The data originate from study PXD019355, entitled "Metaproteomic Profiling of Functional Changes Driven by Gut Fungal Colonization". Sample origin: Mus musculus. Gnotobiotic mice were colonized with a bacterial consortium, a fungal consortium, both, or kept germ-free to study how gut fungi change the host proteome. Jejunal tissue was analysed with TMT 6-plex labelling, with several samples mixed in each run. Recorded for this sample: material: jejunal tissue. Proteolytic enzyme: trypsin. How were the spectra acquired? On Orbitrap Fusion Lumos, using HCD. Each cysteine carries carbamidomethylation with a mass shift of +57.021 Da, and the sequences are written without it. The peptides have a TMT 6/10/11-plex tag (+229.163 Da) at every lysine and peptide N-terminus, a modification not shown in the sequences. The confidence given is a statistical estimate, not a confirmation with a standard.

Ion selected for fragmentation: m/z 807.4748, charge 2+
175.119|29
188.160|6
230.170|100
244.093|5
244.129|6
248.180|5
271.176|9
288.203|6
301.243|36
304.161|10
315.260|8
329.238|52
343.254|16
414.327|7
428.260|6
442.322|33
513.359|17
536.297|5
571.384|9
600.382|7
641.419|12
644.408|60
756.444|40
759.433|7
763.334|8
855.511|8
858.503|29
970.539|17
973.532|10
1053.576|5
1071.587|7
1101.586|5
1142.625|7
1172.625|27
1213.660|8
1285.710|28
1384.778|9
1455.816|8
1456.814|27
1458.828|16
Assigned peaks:
- y1, 175.119
- y2, 288.203
- y6, 644.408
- y7, 759.433
- y8, 858.503
- y9, 973.532
- y10, 1101.586
- y11, 1172.625
- y12, 1285.710
- b1, 329.238
- b2, 442.322
- b3, 513.359
- b4, 641.419
- b5, 756.444
- b6, 855.511
- b7, 970.539
- b8, 1071.587
- b9, 1142.625
- b10, 1213.660
- y2-NH3, 271.176
- b8-H2O, 1053.576
- a1, 301.243
- a2, 414.327
- int. QD, 244.093
- int. TAA, 244.129
- whole tag, 230.170
Suggested sequence: VIAQDVDTAALLR, probability 99%
Calculated monoisotopic mass: 1612.9351 Da | Explained intensity: 80% | Bond coverage: 12 of 12 | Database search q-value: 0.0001 | Source protein: Cadherin-related family member 2 (Cdhr2, E9Q7P9) | Position in protein: 830-842 | Organism: Mus musculus | Residues whose order the peaks leave open: none